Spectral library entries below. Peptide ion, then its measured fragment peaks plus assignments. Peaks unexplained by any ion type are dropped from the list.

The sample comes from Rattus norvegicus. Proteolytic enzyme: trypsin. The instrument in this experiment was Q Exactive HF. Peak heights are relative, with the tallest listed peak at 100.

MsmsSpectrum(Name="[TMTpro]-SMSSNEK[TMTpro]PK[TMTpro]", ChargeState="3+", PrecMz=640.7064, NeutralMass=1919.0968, mz=[305.214,392.246,451.320,548.372,811.392,940.436,980.674,1344.742,1372.738,1397.825,1528.865,1920.103], i=[11,9,7,50,7,15,7,8,31,6,5,100], ion=["cleaved tag","b1","y1","y2","b5","b6","y3","a7","b7","y7","y8","precursor"])
How sure: 99%